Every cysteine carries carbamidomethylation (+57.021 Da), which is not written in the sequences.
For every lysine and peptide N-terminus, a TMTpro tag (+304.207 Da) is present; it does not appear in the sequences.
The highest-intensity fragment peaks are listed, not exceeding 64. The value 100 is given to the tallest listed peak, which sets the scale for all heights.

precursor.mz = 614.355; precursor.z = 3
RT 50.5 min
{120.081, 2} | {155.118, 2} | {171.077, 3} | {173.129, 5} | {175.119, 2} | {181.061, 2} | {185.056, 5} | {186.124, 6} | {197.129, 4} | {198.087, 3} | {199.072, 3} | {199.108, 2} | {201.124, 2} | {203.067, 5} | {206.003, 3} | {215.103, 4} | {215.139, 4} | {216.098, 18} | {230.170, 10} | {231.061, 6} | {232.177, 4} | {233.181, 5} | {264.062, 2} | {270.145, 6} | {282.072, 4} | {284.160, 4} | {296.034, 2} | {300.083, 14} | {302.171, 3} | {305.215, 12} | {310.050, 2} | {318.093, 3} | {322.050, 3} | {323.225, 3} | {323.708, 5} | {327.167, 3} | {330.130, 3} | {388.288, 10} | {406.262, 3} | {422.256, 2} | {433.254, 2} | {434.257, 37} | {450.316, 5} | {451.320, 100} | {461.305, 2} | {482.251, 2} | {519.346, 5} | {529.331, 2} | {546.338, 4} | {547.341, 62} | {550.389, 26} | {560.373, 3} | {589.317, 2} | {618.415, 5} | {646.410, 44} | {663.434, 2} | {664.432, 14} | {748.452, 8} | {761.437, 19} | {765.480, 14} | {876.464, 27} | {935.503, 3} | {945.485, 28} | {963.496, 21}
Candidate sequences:
#1 ELVDDSITNVK 99%
Molecular formula: C68[13C]14H139N15[15N]4O27
Calculated mass: 1840.0439 Da
Cleavages seen: 10 of 10
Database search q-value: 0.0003
Protein match: Protein-L-isoaspartate(D-aspartate) O-methyltransferase (Pcmt1, P22062)
Protein positions: 114-124
Measured neutral mass: 1840.043 Da
Annotation: y1+ at 451.320, y2+ at 550.389, y3+ at 664.432, y4+ at 765.480, b1+ at 434.257, b2+ at 547.341, b3+ at 646.410, b4+ at 761.437, b5+ at 876.464, b6+ at 963.496, y4-NH3+ at 748.452, b2-H2O+ at 529.331, b6-H2O+ at 945.485, a1+ at 406.262, a2+ at 519.346, a3+ at 618.415, a6+ at 935.503, int. SI-CO at 173.129, int. DS-H2O at 185.056, int. IT-H2O at 197.129, int. TN-H2O at 198.087, int. SI at 201.124, int. DS at 203.067, int. VD at 215.103, int. IT at 215.139, int. TN at 216.098, int. DD at 231.061, int. SIT-H2O at 284.160, int. DDS-H2O at 300.083, int. SIT at 302.171, int. DDS at 318.093, int. VDD at 330.130, whole tag at 305.215

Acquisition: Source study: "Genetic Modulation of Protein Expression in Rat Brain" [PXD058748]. The origin of the sample is Rattus norvegicus. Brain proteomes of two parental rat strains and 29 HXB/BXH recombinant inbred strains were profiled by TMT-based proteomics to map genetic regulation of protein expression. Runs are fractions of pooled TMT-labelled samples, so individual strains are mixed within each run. The sample: material: whole brain. Proteolysis was carried out with trypsin. Mass spectrometer Orbitrap Fusion, fragmentation HCD.